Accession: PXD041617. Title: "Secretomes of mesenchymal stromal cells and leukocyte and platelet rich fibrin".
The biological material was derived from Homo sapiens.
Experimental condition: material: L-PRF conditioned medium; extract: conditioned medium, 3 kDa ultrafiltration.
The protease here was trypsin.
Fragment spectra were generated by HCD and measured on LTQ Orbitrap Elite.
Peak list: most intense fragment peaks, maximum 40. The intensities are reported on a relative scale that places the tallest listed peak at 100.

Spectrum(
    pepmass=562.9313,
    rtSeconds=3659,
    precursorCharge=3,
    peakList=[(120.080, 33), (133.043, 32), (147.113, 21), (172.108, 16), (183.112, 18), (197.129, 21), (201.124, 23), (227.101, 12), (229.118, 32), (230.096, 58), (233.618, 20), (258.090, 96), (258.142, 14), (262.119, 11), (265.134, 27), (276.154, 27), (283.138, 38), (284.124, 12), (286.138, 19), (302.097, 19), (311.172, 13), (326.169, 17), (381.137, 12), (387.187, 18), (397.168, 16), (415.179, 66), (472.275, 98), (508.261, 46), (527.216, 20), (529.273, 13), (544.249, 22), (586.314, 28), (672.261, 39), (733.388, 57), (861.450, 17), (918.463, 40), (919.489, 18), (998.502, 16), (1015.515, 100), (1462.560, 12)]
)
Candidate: IDGEPC[+57.0215]PGQFNPVEK [confident, 99%]
Mods: carbamidomethylation on C6
Calculated monoisotopic mass: 1685.7719 Da
Matched intensity: 87%
Bond coverage: 11 of 14
Protein match: Fibrocystin-L (PKHD1L1, Q86WI1)
Stretches of unproven order: I1-D2, P5-C6, P12-V13
Matched peaks: 1015.515 [y9], 472.275 [y4], 258.090 [PC[+57.0215] internal], 415.179 [b4], 230.096 [PC[+57.0215]-CO internal], 733.388 [y6], 508.261 [y9++], 918.463 [y8], 672.261 [b6], 283.138 [PGQ internal], 120.080 [imm(F)], 229.118 [b2], 133.043 [imm(C(cam))], 586.314 [y5], 276.154 [y2], 201.124 [a2], 544.249 [PGQFN internal], 197.129 [PV internal], 147.113 [y1], 286.138 [b3], 302.097 [DGE internal], 387.187 [a4], 326.169 [PVE internal], 861.450 [y7], 397.168 [b4-H2O], 998.502 [y9-NH3], 258.142 [a3], 311.172 [NPV internal], 284.124 [GEP internal], 227.101 [EP internal], 262.119 [FN internal]